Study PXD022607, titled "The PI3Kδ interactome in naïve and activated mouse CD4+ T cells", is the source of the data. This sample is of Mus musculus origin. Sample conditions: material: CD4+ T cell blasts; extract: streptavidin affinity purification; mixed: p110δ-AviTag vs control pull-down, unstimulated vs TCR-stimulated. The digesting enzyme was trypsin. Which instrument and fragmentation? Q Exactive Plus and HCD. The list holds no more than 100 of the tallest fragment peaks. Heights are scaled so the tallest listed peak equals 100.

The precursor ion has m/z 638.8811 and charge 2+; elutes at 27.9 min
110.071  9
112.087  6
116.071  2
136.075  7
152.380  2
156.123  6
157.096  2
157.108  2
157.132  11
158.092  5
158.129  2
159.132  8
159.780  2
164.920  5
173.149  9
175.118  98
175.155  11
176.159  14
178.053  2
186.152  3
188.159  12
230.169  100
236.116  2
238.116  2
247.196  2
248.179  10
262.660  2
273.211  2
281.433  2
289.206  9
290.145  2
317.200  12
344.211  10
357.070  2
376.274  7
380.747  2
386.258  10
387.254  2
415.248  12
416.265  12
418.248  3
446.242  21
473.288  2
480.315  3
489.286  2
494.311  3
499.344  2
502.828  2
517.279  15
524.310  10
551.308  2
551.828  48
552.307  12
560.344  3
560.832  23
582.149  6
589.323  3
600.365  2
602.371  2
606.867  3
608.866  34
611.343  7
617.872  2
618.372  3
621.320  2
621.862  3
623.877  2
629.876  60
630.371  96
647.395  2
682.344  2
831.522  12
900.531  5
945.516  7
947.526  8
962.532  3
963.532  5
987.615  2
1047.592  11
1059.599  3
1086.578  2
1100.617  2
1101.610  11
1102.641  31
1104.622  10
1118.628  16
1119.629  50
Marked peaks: R-NH3 immonium (112.087), y1-H2O (157.108), y1-NH3 (158.092), y1 (175.118), cleaved tag (230.169), a1 (289.206), y2 (290.145), b1 (317.200), y4^2 (380.747), y5^2 (416.265), a2 (418.248), b2 (446.242), internal K(+229.16)D (473.288), a3 (489.286), b5^2 (494.311), b3 (517.279), b6^2 (551.828), a4 (602.371), parent-H2O^2 (629.876), b4 (630.371), y3 (647.395), y5 (831.522), b5 (987.615), b6 (1102.641)
Best candidate: (+229.16)-SEALK(+229.16)DR (prob. 95%)
Modified residues: a TMT 6/10/11-plex tag on the N-terminus and a TMT 6/10/11-plex tag on K5; Chemical formula: C49[13C]8H99N13[15N]2O17; Error: -5.9 ppm; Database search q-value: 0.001; Precursor neutral mass: 1275.748 Da; Order not fixed by the main ion series: none